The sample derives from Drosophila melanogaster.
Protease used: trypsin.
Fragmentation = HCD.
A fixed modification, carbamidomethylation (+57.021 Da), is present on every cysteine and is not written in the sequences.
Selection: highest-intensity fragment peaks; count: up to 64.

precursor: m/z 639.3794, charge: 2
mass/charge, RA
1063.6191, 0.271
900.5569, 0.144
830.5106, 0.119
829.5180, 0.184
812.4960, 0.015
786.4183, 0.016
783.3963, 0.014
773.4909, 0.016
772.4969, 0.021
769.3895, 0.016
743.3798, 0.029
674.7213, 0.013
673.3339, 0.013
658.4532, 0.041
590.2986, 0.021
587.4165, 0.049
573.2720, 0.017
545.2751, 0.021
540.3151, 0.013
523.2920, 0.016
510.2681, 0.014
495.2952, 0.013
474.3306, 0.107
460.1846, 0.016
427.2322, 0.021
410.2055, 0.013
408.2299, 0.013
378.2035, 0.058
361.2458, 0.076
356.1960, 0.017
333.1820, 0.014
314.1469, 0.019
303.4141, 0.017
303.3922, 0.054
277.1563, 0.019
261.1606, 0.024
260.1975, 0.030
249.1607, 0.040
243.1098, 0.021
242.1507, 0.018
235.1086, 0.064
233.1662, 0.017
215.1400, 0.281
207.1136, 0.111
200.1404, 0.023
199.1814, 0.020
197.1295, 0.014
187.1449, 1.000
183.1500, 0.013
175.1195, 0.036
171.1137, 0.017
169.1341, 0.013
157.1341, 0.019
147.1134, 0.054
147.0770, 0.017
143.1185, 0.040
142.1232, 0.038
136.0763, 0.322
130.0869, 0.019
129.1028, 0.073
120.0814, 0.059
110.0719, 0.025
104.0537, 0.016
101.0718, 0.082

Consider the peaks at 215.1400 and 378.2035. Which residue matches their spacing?
The peaks are 163.0635 apart, matching tyrosine (Y) with residue mass 163.0633.

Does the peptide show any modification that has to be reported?
No, nothing to report.

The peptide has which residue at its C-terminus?
K = lysine.

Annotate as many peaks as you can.
| m/z | ion |
|---|---|
| 187.1449 | a2 |
| 136.0763 | Imm-Y |
| 215.1400 | b2 |
| 1063.6191 | y10 |
| 829.5180 | y8 |
| 900.5569 | y9 |
| 207.1136 | int YA-CO |
| 474.3306 | y4 |
| 361.2458 | y3 |
| 129.1028 | y1-H2O |
| 235.1086 | int YA |
| 378.2035 | b3 |
| 147.1134 | y1 |
| 587.4165 | y5 |
| 658.4532 | y6 |
| 249.1607 | int IY-CO |
| 260.1975 | y2 |
| 243.1098 | int AGN |
| 772.4969 | y7 |
| 130.0869 | y1-NH3 |
| 314.1469 | int AGNA |
| 277.1563 | int IY |
| 356.1960 | int GNAI |
| 786.4183 | b8-H2O |
| 812.4960 | y8-NH3 |
| 197.1295 | b2-H2O |
| 673.3339 | b7-H2O |

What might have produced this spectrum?
- TIYAGNAILTLK (confidence 99%)

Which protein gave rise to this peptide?
LD07532p (wal, Q7KLW5), residues 156 to 167.

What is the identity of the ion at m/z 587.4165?
The ion observed at m/z 587.4165 is y5. It represents the last 5 residues (ILTLK), charge 1+.

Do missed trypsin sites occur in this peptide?
None.